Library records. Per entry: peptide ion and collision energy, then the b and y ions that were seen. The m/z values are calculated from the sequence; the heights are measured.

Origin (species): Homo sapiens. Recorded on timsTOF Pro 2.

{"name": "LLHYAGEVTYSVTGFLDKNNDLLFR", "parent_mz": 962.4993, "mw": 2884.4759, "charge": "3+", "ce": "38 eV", "peakList": [[1261.632, 100, "y22^2+"], [510.285, 90, "y8^2+"], [364.234, 89, "b3"], [1051.549, 81, "y18^2+"], [951.491, 79, "y16^2+"], [1144.582, 74, "y20^2+"], [883.467, 66, "b8"], [1180.100, 56, "y21^2+"], [1019.563, 53, "y8"], [527.298, 50, "b4"], [1247.674, 37, "y10"], [1386.703, 37, "y24^2+"], [548.355, 24, "y4"], [598.335, 19, "b5"], [1134.590, 18, "y9"], [1451.764, 18, "y12"]]}

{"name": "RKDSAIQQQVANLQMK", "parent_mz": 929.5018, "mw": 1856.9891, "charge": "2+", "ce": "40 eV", "peakList": [[931.503, 100, "y8"], [487.262, 69, "b4"], [519.296, 49, "y4"], [406.212, 47, "y3"], [633.339, 31, "y5"], [400.230, 28, "b3"], [671.383, 25, "b6"]]}

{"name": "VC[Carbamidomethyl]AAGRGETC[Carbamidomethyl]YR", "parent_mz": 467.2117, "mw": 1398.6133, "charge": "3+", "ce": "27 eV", "peakList": [[570.764, 100, "y10^2+"], [650.780, 97, "y11^2+"], [535.246, 81, "y9^2+"], [499.727, 71, "y8^2+"], [498.213, 41, "y3"], [599.261, 40, "y4"], [531.726, 33, "b10^2+"], [785.325, 12, "y6"]]}

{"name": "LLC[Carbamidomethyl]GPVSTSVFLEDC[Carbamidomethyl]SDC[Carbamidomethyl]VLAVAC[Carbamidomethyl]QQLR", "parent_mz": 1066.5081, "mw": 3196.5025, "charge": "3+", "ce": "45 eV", "peakList": [[775.388, 100, "y6"], [915.460, 58, "b9"], [1058.578, 53, "y9"], [529.792, 47, "y9^2+"], [874.456, 47, "y7"], [945.493, 24, "y8"], [640.349, 22, "b6"], [704.351, 22, "y5"]]}

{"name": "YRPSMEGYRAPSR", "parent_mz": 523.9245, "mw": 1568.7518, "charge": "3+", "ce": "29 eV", "peakList": [[625.801, 100, "y11^2+"], [635.297, 61, "b5"], [430.241, 59, "y4"], [570.766, 49, "b9^2+"], [382.673, 38, "b6^2+"], [403.717, 34, "y7^2+"], [984.424, 32, "b8"], [533.759, 31, "y9^2+"], [606.285, 30, "b10^2+"], [359.204, 28, "y3"], [821.361, 24, "b7"], [411.184, 24, "b7^2+"], [504.257, 24, "b4"], [577.275, 22, "y10^2+"], [320.172, 15, "b2"], [764.340, 8, "b6"]]}

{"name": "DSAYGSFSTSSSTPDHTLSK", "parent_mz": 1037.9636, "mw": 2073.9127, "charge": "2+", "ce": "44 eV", "peakList": [[274.103, 100, "b3"], [728.289, 82, "b7"], [581.220, 63, "b6"], [797.415, 37, "y7"], [494.188, 30, "b5"], [1347.639, 16, "y13"]]}

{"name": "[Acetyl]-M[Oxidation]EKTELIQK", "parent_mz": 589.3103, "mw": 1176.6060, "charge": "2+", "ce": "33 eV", "peakList": [[859.525, 100, "y7"], [790.365, 91, "b6"], [548.238, 76, "b4"], [677.281, 60, "b5"], [731.430, 57, "y6"], [501.340, 53, "y4"], [319.096, 47, "b2"], [447.191, 32, "b3"], [388.255, 30, "y3"], [630.382, 29, "y5"], [903.449, 29, "b7"], [1031.508, 26, "b8"], [988.567, 11, "y8"]]}

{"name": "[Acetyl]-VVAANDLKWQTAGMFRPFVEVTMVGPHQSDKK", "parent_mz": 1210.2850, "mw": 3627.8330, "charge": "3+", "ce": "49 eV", "peakList": [[612.299, 100, "b6"], [725.383, 53, "b7"], [896.458, 30, "y8"], [1452.736, 26, "y25^2+"], [614.311, 25, "y11^2+"], [1509.278, 25, "y26^2+"], [1396.722, 19, "b13"], [1395.709, 18, "b25^2+"], [1367.198, 17, "b24^2+"], [1659.332, 15, "y29^2+"], [839.437, 14, "y7"], [1694.850, 5, "y30^2+"], [1388.688, 4, "y24^2+"]]}

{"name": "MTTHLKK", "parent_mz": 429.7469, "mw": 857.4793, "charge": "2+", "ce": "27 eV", "peakList": [[388.292, 100, "y3"], [626.398, 64, "y5"], [525.351, 61, "y4"], [471.202, 53, "b4"], [584.286, 48, "b5"], [727.446, 37, "y6"], [275.208, 29, "y2"]]}